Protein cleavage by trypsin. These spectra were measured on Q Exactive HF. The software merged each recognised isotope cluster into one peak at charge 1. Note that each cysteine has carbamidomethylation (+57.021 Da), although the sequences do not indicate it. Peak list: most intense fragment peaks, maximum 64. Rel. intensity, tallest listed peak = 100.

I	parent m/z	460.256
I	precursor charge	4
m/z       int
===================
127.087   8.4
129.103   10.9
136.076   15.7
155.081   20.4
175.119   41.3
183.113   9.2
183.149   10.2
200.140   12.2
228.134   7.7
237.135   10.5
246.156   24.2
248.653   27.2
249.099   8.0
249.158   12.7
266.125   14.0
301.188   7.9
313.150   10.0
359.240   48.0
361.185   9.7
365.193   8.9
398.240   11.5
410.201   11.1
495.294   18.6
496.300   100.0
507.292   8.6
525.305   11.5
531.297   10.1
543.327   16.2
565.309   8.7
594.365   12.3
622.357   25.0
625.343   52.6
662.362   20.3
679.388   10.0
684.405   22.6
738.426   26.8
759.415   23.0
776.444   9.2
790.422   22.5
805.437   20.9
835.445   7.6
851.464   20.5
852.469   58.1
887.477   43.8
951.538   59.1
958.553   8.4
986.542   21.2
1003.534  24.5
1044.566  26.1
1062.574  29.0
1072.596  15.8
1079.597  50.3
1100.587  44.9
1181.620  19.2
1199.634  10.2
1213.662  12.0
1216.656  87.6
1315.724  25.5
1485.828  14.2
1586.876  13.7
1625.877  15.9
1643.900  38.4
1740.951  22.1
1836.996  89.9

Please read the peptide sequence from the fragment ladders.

Neutral mass 1836.995 Da (precursor m/z 460.256, 4+).

Series: y; read from: C-terminus; start: water plus a proton (19.018):
y1 175.119: +156.101 = R
y2 246.156: +71.037 = A
y3 359.240: +113.084 = L/I
y4 496.300: +137.060 = H
y5 625.343: +129.043 = E
y6 738.426: +113.083 = L/I
y7 852.469: +114.043 = N
y8 951.538: +99.069 = V
y9 1079.597: +128.059 = Q
y10 1216.656: +137.059 = H
y11 1315.724: +99.068 = V
y13 1485.828: +170.104 = a gap (could be A + V, or G + L/I, in either order)
y14 1586.876: +101.048 = T
y15 1643.900: +57.024 = G
y16 1740.951: +97.051 = P
MH+ minus the last y ion: 97.05 = P

From a start of one proton (1.007), the b ions read from the N-terminal end:
b? 410.201: +409.194 = an open gap
b? 622.357: +212.156 = a gap (could be L/I + V, in either order)
b? 759.415: +137.058 = H
b? 887.477: +128.062 = Q
b? 986.542: +99.065 = V
b? 1100.587: +114.045 = N
b? 1213.662: +113.075 = L/I

b 410.201 plus y 1485.828 differs from the neutral mass plus two protons by 57.02 = G
b 410.201 plus y 1315.724 differs from the neutral mass plus two protons by 113.08 = L/I

Calculated mass 1836.996 Da; matched peptide PPGTGIVHQVNIEHLAR. The masses do not tell L from I, so that choice is not read from the ladders.

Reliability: 99%
Fragment ions: 127.087 int. PG-CO, 155.081 int. PG, 175.119 y1, 200.140 int. QV-CO, 228.134 int. QV, 237.135 int. VH, 246.156 y2, 248.653 y4++, 266.125 int. HQ, 313.150 int. PGTG, 359.240 y3, 365.193 int. VHQ, 410.201 b5, 496.300 y4, 525.305 int. PGTGIV, 531.297 y9-H2O++, 594.365 a7, 622.357 b7, 625.343 y5, 738.426 y6, 759.415 b8, 835.445 y7-NH3, 852.469 y7, 887.477 b9, 951.538 y8, 958.553 a10, 986.542 b10, 1062.574 y9-NH3, 1072.596 a11, 1079.597 y9, 1100.587 b11, 1199.634 y10-NH3, 1213.662 b12, 1216.656 y10, 1315.724 y11, 1485.828 y13, 1586.876 y14, 1625.877 y15-H2O, 1643.900 y15, 1740.951 y16